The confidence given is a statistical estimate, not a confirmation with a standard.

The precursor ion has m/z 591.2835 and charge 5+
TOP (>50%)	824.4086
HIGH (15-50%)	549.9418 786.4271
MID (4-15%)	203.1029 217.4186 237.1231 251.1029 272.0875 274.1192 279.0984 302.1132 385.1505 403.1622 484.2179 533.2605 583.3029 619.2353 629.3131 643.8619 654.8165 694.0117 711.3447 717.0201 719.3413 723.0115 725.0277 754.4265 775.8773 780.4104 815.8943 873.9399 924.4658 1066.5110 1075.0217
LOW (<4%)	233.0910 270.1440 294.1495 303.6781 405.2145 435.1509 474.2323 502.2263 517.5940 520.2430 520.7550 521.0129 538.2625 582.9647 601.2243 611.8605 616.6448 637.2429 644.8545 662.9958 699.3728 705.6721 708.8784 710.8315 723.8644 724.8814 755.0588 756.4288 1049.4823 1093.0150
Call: TTYDSSLSSYTVPLEKDNSEEFRQR
Reliability: 90%
Mods: none; Molecular formula: C126H194N34O48; Theoretical neutral mass: 2951.3785 Da; Precursor error: +0.9 ppm; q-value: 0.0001; Measured neutral mass: 2951.381 Da; Stretches of unproven order: Y3-L7, S8-Y10, K16-D17, N18-E21, F22-R25
Fragment annotation:
824.4086: y13++
549.9418: y13+++
924.4658: y15++
203.1029: b2+
719.3413: y11++
279.0984: int YD
873.9399: y14++
775.8773: y12++
654.8165: y10++
815.8943: y13-NH3++
533.2605: y8++
251.1029: int SY
303.6781: y4++
233.0910: int SY-H2O
616.6448: y15+++
582.9647: y14+++
637.2429: b6-H2O+
517.5940: y12+++
710.8315: y11-NH3++
1093.0150: y18++

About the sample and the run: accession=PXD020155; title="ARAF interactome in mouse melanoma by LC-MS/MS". Taxonomy: Mus musculus. Experimental condition: strain: NRAS-mutated mouse melanoma cells; material: cultured melanoma cells; medium: HAM F-12 with 10% fetal bovine serum; extract: anti-ARAF immunoprecipitation, on-bead tryptic digest. Enzymatic digestion was performed using trypsin. These are HCD spectra acquired on Q Exactive HF-X.